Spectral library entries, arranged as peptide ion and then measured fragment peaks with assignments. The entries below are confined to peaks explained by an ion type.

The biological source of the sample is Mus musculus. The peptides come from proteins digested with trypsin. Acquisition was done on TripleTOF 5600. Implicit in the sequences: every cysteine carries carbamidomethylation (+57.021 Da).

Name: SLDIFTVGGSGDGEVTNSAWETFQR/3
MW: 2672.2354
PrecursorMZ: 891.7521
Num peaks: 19
316.154 17 b3
429.241 29 b4
551.289 33 y4
576.302 22 b5
680.343 30 y5
866.415 100 y6
885.753 13 parent-H2O+++
937.450 46 y7
940.419 13 y18-H2O++
949.427 33 y18++
998.937 13 y19++
1024.477 22 y8
1123.011 11 y21++
1131.530 11 b12-H2O
1138.514 45 y9
1239.567 40 y10
1335.606 11 b14
1506.700 11 y13-H2O
1524.714 11 y13
Certainty: high, 99%

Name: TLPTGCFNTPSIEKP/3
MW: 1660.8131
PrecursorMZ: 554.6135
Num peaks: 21
187.145 39 a2
215.142 28 b2
227.139 5 y2-NH3
256.129 7 internal-PTG
373.203 7 y3
573.321 9 y5
630.293 9 b6
670.378 100 y6
715.344 16 y13-H2O++
715.843 28 y13-NH3++
771.412 16 y7
885.459 12 y8
974.439 7 b9-H2O
992.455 12 b9
1032.514 10 y9
1158.519 5 b11-H2O
1159.488 10 b11-NH3
1231.569 5 y11-H2O
1249.579 5 y11
1332.645 7 y12-H2O
1447.671 99 y13
Certainty: high, 99%

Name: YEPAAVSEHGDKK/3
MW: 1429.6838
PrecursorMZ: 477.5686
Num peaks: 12
265.117 46 a2
293.115 26 b2
310.113 4 internal-HGD
485.752 5 y9++
521.263 6 y10++
569.796 100 y11++
634.326 2 y12++
800.379 7 y7
899.468 2 y8
952.500 2 y9-H2O
970.497 4 y9
1041.521 6 y10
Certainty: high, 99%

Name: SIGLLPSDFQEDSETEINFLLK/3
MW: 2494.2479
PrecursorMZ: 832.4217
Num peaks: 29
173.129 21 a2
343.235 27 a4
353.221 38 b4-H2O
371.231 62 b4
373.285 7 y3
374.243 6 y6++
456.318 24 a5
466.298 33 b5-H2O
484.310 38 b5
489.290 6 y8++
520.348 9 y4
634.400 39 y5
747.464 56 y6
783.427 10 b8
876.517 38 y7
977.565 100 y8
997.471 77 y17-H2O++
1006.477 97 y17++
1054.006 16 y18-H2O++
1058.562 12 b10
1063.012 24 y18++
1187.599 13 b11
1193.645 24 y10
1290.635 12 y11-H2O
1302.606 9 b12
1308.667 24 y11
1371.624 9 b13-H2O
1437.702 21 y12
1548.729 9 y13-NH3
Certainty: high, 99%